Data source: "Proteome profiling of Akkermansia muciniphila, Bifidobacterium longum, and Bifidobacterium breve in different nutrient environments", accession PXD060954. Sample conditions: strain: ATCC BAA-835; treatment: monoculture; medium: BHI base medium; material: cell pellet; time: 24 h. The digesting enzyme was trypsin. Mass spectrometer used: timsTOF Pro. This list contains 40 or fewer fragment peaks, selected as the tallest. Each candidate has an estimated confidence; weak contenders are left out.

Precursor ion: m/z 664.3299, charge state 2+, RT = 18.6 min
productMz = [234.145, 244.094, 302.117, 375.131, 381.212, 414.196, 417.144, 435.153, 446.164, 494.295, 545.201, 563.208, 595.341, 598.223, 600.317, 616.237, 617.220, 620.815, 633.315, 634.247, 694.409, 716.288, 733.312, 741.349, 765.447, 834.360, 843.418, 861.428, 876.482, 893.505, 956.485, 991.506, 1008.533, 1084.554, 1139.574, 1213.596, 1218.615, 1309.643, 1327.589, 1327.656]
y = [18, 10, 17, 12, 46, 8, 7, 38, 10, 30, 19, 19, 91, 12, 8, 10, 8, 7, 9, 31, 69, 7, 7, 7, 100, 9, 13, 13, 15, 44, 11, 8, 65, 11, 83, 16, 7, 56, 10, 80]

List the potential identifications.
STMDQAVTLFSK
Estimated confidence: 0.99
Could also be: none

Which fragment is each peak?
765.447 y7, 595.341 y5, 1139.574 y10, 1327.656 precursor, 694.409 y6, 1008.533 y9, 381.212 y3, 893.505 y8, 435.153 b4, 634.247 b6, 494.295 y4, 563.208 b5, 545.201 b5-H2O, 234.145 y2, 302.117 b3-H2O, 876.482 y8-NH3, 375.131 MDQ internal, 616.237 b6-H2O, 244.094 DQ internal, 834.360 b8, 991.506 y9-NH3, 414.196 DQAV internal, 617.220 b6-NH3, 733.312 b7, 716.288 b7-NH3, 620.815 y11++, 417.144 b4-H2O

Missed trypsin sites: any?
None were missed.

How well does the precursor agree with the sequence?
From the calculated m/z, 664.3318, an error of -2.8 ppm follows.